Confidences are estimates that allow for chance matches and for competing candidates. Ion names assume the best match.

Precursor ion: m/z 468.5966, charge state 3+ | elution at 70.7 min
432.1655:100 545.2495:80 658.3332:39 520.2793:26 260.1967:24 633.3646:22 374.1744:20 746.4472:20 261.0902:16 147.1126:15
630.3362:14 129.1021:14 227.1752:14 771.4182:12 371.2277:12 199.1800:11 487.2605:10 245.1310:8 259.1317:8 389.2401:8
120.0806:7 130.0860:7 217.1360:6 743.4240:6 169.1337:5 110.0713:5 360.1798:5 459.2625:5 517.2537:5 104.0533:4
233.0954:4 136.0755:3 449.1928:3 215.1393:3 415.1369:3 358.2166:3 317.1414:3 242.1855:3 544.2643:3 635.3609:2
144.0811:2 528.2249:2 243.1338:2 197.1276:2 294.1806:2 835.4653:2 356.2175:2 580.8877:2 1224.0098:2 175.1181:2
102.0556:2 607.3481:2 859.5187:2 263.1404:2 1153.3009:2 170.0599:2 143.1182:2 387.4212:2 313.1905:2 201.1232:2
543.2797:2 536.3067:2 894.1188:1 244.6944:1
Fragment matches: b3 (432.1655), b4 (545.2495), b5 (658.3332), y4 (520.2793), y2 (260.1967), y5 (633.3646), internal-LME (374.1744), y6 (746.4472), internal-ME (261.0902), y1 (147.1126), a5 (630.3362), y1-18 (129.1021), internal-II (227.1752), b6 (771.4182), y3-18 (371.2277), internal-II-28 (199.1800), internal-LLME (487.2605), internal-LM (245.1310), y3 (389.2401), y1-17 (130.0860), internal-LM-28 (217.1360), a6 (743.4240), a4 (517.2537), immonium M (104.0533), internal-ME-28 (233.0954), internal-EI-28 (215.1393), b3-17 (415.1369), internal-LLM (358.2166), b2 (317.1414), y2-18 (242.1855), b4-17 (528.2249), internal-EI (243.1338), immonium E (102.0556)
Possible identities:
1. RC(cam)DIILLMEIK (very high)
Mods: carbamidomethylation on C2; Molecular formula: C61H110N16O17S2; Neutral mass: 1402.768 Da; Order not fixed by the main ion series: R1-C2

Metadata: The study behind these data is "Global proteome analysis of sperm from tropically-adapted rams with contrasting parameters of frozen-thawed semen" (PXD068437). The sample originates from Ovis aries. Experimental condition: strain: hair sheep. The digest was prepared with trypsin. Acquisition instrument: Q Exactive Plus.